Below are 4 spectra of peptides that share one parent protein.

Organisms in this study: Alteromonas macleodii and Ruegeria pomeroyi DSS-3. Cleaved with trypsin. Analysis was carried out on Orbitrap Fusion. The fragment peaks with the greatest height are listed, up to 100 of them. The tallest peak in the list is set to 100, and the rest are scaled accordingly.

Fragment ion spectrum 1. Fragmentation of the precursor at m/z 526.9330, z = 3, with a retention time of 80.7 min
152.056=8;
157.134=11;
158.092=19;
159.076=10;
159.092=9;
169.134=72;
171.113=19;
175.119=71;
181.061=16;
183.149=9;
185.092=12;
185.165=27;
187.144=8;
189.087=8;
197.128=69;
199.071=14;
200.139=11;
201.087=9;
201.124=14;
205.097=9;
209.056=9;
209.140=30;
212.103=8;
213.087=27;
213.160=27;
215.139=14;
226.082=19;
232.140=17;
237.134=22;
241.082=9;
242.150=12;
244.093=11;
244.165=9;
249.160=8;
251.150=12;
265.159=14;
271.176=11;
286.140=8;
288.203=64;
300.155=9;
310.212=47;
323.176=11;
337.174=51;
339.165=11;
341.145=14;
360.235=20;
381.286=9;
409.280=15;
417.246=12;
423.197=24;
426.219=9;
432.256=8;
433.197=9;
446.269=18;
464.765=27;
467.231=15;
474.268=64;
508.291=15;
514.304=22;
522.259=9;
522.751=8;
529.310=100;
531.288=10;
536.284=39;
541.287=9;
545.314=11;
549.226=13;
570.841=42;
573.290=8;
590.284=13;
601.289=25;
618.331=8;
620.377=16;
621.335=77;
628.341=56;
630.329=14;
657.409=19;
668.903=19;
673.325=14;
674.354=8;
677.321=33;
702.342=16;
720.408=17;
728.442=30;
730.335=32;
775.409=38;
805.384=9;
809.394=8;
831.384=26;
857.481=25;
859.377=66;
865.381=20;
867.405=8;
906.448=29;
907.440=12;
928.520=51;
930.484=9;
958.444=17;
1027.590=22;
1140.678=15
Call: HVADLHMFPNELR - 0.99
Matched peaks:
175.119: y1
288.203: y2
628.341: y5
337.174: b6++
536.284: b5
775.409: y6
209.140: a2
906.448: y7
423.197: b4
237.134: b2
158.092: y1-NH3
508.291: a5
417.246: y3
271.176: y2-NH3
531.288: y4
300.155: internal ADL
522.259: y8++
212.103: b4++
286.140: internal VAD
Likely interfering peptide: ENPDVKEFYLGMSDDGRK, charge 4, m/z 525.75; its peaks: b2 244.093, b3 341.145, y3 360.235, y5 590.284, y6 677.321, y8 865.381

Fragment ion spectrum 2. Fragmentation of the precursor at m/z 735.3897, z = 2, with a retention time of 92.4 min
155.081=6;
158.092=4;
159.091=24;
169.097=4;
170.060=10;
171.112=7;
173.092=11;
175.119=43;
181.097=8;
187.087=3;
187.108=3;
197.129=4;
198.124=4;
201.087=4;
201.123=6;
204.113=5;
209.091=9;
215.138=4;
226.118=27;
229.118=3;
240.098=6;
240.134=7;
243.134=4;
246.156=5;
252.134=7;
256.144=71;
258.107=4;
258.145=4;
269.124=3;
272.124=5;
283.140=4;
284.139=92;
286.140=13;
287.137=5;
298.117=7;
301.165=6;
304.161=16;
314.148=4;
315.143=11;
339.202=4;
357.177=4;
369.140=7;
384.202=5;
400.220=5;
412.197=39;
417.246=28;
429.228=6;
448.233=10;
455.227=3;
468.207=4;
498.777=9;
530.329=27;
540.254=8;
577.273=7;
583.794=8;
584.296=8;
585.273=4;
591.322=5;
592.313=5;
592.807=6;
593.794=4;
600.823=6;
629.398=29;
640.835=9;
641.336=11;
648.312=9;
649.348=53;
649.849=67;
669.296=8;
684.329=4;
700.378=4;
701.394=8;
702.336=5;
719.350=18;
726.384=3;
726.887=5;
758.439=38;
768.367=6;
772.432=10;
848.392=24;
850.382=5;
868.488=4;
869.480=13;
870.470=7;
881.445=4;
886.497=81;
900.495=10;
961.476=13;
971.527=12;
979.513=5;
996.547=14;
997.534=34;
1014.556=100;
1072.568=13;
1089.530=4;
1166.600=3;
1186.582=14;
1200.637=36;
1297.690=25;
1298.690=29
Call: ATPWQQEVILER - 0.99
Matched peaks:
1014.556: y8
284.139: internal PW
886.497: y7
256.144: internal PW-CO
649.849: y10++ isotope
649.348: y10++
175.119: y1
412.197: internal PWQ
758.439: y6
1200.637: y9
997.534: y8-NH3
1298.690: y10 isotope
629.398: y5
417.246: y3
530.329: y4
1297.690: y10
159.091: immonium W
304.161: y2
996.547: y8-H2O
869.480: y7-NH3
173.092: b2
315.143: internal WQ
641.336: y10-NH3++ isotope
640.835: y10-NH3++
498.777: y8-H2O++
669.296: internal PWQQE
540.254: internal PWQQ
252.134: b3-H2O
600.823: y9++
201.123: internal EV-CO
768.367: internal PWQQEV
240.098: internal QE-H2O
155.081: b2-H2O
726.887: p-H2O++ isotope
400.220: y3-NH3
287.137: y2-NH3
592.313: y9-NH3++
868.488: y7-H2O
357.177: internal QEV
215.138: internal LE-CO
158.092: y1-NH3
243.134: internal LE
258.107: internal QE
229.118: internal EV
726.384: p-H2O++
Likely interfering peptide: VSAASASGAVSEPQIEAAEAAMR, charge 3, m/z 735.03; its peaks: b2 187.108, b3 258.145, y4 448.233, y5 577.273, y6 648.312, b9 702.336, y7 719.350, y8 848.392, y9 961.476, y10 1089.530, y11 1186.582

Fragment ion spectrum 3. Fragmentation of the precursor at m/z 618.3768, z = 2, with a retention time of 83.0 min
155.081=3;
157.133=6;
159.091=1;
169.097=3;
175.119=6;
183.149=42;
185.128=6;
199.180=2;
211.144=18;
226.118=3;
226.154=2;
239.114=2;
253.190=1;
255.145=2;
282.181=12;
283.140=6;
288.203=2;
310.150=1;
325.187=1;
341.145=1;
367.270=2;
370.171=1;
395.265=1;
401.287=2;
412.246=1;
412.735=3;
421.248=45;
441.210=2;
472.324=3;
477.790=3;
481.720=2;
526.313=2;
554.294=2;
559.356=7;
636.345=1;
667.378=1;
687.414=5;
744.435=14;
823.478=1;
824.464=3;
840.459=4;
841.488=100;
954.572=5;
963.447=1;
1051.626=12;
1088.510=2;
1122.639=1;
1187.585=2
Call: LAPLPGQSAILR - 0.99
Matched peaks:
841.488: y8
421.248: y8++
183.149: internal PL-CO
211.144: internal PL
744.435: y7
282.181: b3
1051.626: y10
559.356: y5
157.133: a2
175.119: y1
185.128: b2
283.140: internal PGQ
954.572: y9
687.414: y6
155.081: internal PG
824.464: y8-NH3
169.097: internal AP
477.790: y9++
412.735: y8-NH3++
472.324: y4
367.270: a4
288.203: y2
554.294: internal PGQSAI
441.210: internal PGQSA
526.313: y10++
401.287: y3
370.171: internal PGQS
395.265: b4
412.246: y8-H2O++
823.478: y8-H2O

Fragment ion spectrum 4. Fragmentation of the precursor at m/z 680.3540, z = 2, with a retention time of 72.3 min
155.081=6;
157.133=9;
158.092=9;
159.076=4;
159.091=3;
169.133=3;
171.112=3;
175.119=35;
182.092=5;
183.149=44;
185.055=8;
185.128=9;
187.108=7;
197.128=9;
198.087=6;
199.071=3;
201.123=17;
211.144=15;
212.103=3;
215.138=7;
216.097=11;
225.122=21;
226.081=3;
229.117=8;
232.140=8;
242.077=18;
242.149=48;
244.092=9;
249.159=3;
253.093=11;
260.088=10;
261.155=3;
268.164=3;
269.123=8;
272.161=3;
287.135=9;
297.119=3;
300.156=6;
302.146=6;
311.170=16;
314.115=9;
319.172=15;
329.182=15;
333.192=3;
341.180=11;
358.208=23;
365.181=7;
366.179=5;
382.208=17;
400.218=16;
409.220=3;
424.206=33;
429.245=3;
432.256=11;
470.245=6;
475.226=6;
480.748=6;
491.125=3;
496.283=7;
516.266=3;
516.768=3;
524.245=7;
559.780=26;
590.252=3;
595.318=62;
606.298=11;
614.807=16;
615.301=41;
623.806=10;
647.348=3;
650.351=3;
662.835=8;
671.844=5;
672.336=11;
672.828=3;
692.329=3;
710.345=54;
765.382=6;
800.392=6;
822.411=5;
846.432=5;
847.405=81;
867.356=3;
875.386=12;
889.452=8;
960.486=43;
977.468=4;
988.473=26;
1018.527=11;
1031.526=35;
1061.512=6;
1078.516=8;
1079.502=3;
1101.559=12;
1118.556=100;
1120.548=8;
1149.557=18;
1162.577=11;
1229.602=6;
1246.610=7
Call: IQSALHDYLSGR - 0.99
Matched peaks:
1118.556: y10
847.405: y7
595.318: y5
710.345: y6
242.149: b2
960.486: y8
615.301: y11-NH3++
1031.526: y9
175.119: y1
424.206: y7++
559.780: y10++
225.122: b2-NH3
201.123: internal LS
382.208: b4-H2O
400.218: b4
311.170: b3-H2O
614.807: y11-H2O++
329.182: b3
319.172: y3
432.256: y4
216.097: internal QS
253.093: internal HD
623.806: y11++
185.128: internal AL
157.133: internal AL-CO
158.092: y1-NH3
287.135: internal QSA
269.123: internal QSA-H2O
232.140: y2
1246.610: y11
198.087: internal QS-H2O
480.748: y8++
765.382: b7
302.146: y3-NH3
366.179: internal LHD
671.844: p-NH3++
159.076: internal SA
692.329: y6-H2O
516.768: y9++ isotope
516.266: y9++
272.161: internal SAL
409.220: internal SALH

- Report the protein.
  2`,3`-cyclic-nucleotide 2`-phosphodiesterase, putative (SPO3542, Q5LMM1, Ruegeria pomeroyi).

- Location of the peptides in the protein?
  ATPWQQEVILER (145-156), HVADLHMFPNELR (419-431), IQSALHDYLSGR (552-563), LAPLPGQSAILR (578-589).

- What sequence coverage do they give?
  49 of 623 residues covered (8%).